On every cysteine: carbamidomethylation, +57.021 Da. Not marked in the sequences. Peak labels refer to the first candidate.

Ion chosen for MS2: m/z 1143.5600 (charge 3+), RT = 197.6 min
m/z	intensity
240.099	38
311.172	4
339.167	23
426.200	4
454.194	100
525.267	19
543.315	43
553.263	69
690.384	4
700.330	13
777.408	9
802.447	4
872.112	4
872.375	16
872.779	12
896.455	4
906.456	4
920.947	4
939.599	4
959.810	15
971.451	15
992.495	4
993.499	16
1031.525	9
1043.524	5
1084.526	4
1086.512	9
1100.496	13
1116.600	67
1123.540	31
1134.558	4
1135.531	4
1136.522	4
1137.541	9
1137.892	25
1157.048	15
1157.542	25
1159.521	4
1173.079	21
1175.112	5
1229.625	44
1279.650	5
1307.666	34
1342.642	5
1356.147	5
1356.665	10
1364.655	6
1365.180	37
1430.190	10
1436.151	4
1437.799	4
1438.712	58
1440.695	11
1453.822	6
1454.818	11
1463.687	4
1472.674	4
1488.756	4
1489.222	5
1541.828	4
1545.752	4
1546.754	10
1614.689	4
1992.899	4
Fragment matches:
543.315,y5
690.384,y6 +F
777.408,y7 +S
906.456,y8 +E
1116.600,y10 +PL
1437.799,y13 +AHL
1043.524,y19++
1123.540,y20++ +C
1173.079,y21++ +V
1229.625,y22++ +L
1307.666,y24++ +GV
1365.180,y25++ +D
1438.712,y26++ +F
1545.752,y28++ +DV
240.099,b2 +[Gln->pyro-Glu]-QQ
339.167,b3 +V
454.194,b4 +D
553.263,b5 +V
700.330,b6 +F
872.375,b8 +DG
971.451,b9 +V
1084.526,b10 +L
1100.496,b20++
1157.048,b21++ +L
1356.147,y25-H2O++
1356.665,y25-NH3++
1430.190,y26-NH3++
311.172,a3
426.200,a4
525.267,a5
1137.541,parent-H2O+++
1137.892,parent-NH3+++
1157.542,b21++ 13C
ID: [Gln->pyro-Glu]-QQVDVFDGVLVCTGHHTDAHLPLESFPGIEK
Reliability: high, 99%
Precursor error: +2.2 ppm
Intensity explained: 80%
Bonds covered: 18 of 30
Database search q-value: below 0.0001
From protein: Flavin-containing monooxygenase 5 (Fmo5, P97872)
Position in protein: 136-166
Taxon: Mus musculus
Observed mass: 3427.658 Da

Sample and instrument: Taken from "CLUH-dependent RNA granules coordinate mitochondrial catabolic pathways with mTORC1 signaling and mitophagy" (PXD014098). The sample was prepared from Mus musculus. Conditions of this sample: material: primary hepatocytes; genotype: liver-specific Cluh knockout. Digestion enzyme: trypsin. The instrument in this experiment was Q Exactive; ions were fragmented by HCD.